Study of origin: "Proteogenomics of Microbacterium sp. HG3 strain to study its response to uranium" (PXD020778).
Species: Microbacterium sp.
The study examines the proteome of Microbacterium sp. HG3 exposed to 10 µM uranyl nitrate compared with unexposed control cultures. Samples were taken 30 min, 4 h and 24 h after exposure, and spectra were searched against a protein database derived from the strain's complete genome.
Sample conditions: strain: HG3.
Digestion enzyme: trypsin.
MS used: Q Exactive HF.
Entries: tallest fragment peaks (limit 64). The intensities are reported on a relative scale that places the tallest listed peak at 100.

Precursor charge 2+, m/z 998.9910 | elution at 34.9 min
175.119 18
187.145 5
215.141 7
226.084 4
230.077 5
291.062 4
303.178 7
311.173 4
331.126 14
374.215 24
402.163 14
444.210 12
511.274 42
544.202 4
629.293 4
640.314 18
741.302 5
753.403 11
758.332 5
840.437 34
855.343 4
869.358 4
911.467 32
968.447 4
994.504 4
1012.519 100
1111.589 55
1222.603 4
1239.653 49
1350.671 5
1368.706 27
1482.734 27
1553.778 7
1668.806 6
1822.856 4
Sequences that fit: {"ITNDANEQVTASLEHAQR": "99%"}
Elemental formula: C81H133N27O32
Theoretical neutral mass: 1995.9610 Da
Error: +3.2 ppm
Share of listed intensity explained: 97%
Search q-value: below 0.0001
Observed mass: 1995.967 Da
Fragment ions:
mz,ion
175.12,y1
303.18,y2
374.22,y3
511.27,y4
640.31,y5
753.40,y6
840.44,y7
911.47,y8
1012.52,y9
1111.59,y10
1239.65,y11
1368.71,y12
1482.73,y13
1553.78,y14
1668.81,y15
215.14,b2
444.21,b4
629.29,b6
758.33,b7
1822.86,b17
994.50,y9-H2O
1222.60,y11-NH3
1350.67,y12-H2O
311.17,b3-H2O
741.30,b7-NH3
869.36,b8-NH3
968.45,b9-NH3
187.15,a2
230.08,internal ND
331.13,internal TND
402.16,internal TNDA